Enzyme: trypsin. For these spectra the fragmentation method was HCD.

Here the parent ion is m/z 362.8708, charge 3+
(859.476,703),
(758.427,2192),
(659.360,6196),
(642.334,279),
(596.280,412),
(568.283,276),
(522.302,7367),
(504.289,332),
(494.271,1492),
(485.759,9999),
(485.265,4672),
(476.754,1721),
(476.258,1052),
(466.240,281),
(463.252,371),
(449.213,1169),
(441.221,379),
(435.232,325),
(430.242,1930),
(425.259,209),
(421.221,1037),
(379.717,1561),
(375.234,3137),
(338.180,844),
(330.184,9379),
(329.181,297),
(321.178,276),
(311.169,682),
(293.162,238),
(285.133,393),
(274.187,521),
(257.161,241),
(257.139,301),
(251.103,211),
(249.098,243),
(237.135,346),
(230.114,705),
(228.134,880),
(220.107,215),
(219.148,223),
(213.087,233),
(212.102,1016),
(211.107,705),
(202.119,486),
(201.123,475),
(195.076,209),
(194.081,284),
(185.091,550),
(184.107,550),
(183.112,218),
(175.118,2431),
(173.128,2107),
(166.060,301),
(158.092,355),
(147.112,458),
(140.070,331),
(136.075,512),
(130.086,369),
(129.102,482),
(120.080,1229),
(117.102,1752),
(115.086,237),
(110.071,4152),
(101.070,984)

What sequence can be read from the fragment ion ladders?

The precursor appears at m/z 362.8708 with charge 3+; its neutral mass is 1085.591 Da.

Series: y; read from: C-terminus; start: water plus a proton (19.018):
y1 175.118: +156.100 = R
y2 274.187: +99.069 = V
y3 375.234: +101.047 = T
y4 522.302: +147.068 = F
y5 659.360: +137.058 = H
y6 758.427: +99.067 = V
y7 859.476: +101.049 = T
Mass difference, last y ion to MH+: 227.12 = possibly A + R, or L/I + N, or Q + V (order not shown)

From a start of one proton (1.007), the b ions read from the N-terminal end:
b2 228.134: +227.127 = possibly A + R, or L/I + N, or Q + V (order not shown)
b3 329.181: +101.047 = T

The steps fix (227.127 Da)TVHFTVR, where a mass stands for residues that they leave open.

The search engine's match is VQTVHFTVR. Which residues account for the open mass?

VQ weighs 227.127, for the gap of 227.127.
Total: 1085.598 Da calculated, 1085.591 Da from the precursor.

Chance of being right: 0.99
Ion assignments: 101.070 is immonium Q; 110.071 is immonium H; 120.080 is immonium F; 158.092 is y1-NH3+; 173.128 is internal TV-CO; 175.118 is y1+; 183.112 is internal TV-H2O; 201.123 is internal TV; 202.119 is internal QT-CO; 211.107 is b2-NH3+; 212.102 is internal QT-H2O; 228.134 is b2+; 230.114 is internal QT; 237.135 is internal VH; 257.139 is internal HF-CO; 257.161 is y2-NH3+; 274.187 is y2+; 285.133 is internal HF; 311.169 is b3-H2O+; 321.178 is y5-H2O++; 329.181 is b3+; 330.184 is y5++; 338.180 is internal TVH; 375.234 is y3+; 379.717 is y6++; 430.242 is y7++; 466.240 is internal QTVH; 485.265 is y8-H2O++; 485.759 is y8-NH3++; 494.271 is y8++; 504.289 is y4-H2O+; 522.302 is y4+; 642.334 is y5-NH3+; 659.360 is y5+; 758.427 is y6+; 859.476 is y7+